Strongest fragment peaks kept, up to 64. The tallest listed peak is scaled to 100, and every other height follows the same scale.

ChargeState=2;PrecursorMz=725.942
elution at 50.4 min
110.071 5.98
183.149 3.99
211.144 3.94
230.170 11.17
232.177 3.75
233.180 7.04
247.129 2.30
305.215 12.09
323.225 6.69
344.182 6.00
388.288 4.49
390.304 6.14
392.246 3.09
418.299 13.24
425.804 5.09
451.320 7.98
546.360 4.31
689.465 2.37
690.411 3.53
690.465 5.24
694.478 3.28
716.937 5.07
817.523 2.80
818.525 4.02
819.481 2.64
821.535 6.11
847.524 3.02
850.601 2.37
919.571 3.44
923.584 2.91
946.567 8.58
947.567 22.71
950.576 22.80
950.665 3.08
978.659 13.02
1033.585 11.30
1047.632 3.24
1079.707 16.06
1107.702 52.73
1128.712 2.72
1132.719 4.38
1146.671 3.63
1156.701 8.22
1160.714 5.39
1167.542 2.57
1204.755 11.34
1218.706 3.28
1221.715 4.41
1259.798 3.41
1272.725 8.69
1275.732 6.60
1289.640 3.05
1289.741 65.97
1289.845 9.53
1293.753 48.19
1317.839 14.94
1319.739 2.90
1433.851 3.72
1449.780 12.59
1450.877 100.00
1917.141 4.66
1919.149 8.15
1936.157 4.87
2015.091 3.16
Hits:
1. [TMTpro]-IK[TMTpro]QEPLD [50%]
2. [TMTpro]-LK[TMTpro]QEPLD [50%]
I/L variants: identical fragment masses.
Fragment annotation under the best match: y2 at 247.129, tag ion at 305.215, y3 at 344.182, a1 at 390.304, b1 at 418.299, internal K[TMTpro]QE at 690.411, precursor-H2O++ at 716.937, b2 at 850.601, a3 at 950.665, b3 at 978.659, y6 at 1033.585, a4 at 1079.707, b4 at 1107.702, b5 at 1204.755, a6 at 1289.845, b6 at 1317.839, precursor at 1450.877

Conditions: The sample was taken from Rattus norvegicus. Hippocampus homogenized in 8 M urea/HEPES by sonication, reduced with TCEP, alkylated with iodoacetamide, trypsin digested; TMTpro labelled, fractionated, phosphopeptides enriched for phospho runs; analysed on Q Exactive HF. Sample conditions: material: hippocampus; time: aged (70 weeks old at start); tmt mix: ethanol gavage and water gavage rats; fraction: 4. Proteolysis was carried out with trypsin. Acquisition was done on Q Exactive HF.